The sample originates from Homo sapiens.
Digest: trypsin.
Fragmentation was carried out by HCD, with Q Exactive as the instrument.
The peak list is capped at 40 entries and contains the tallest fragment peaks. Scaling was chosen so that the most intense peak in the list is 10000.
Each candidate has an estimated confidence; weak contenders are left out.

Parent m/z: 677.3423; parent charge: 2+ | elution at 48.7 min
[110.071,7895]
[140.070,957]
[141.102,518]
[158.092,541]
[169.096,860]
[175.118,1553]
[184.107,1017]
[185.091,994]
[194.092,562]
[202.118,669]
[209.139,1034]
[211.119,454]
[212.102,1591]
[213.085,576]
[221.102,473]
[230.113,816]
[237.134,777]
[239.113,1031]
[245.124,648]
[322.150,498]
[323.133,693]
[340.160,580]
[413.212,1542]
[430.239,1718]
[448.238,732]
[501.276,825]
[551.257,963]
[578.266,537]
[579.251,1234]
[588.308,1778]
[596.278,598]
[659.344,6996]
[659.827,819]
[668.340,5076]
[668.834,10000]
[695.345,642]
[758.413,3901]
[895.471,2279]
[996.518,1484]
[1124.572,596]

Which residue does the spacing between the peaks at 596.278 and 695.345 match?
The residue matching the gap of 99.067 is valine (V), residue mass 99.068.

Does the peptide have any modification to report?
No, there is none to report.

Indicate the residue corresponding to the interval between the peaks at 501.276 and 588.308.
Gap 87.032: serine (S), residue mass 87.032.

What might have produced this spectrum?
QTQTHVASAPASR - 99%

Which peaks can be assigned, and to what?
precursor-NH3 2+ = 668.83 | imm H = 110.07 | y7 = 659.34 | precursor-H2O 2+ = 668.34 | y8 = 758.41 | y9 = 895.47 | y6 = 588.31 | y4 = 430.24 | b2-H2O = 212.10 | y1 = 175.12 | y4-NH3 = 413.21 | y10 = 996.52 | b5-NH3 = 579.25 | int. HV-CO = 209.14 | int. TH = 239.11 | int. AP = 169.10 | y5 = 501.28 | b2 = 230.11 | int. HV = 237.13 | y9 2+ = 448.24 | a2 = 202.12 | y2-NH3 = 245.12 | b6 = 695.35 | b5 = 596.28 | y11 = 1124.57 | b3-H2O = 340.16 | b2-NH3 = 213.09 | y1-NH3 = 158.09 | b5-H2O = 578.27 | int. AP-CO = 141.10 | int. TH-H2O = 221.10 | int. TH-CO = 211.12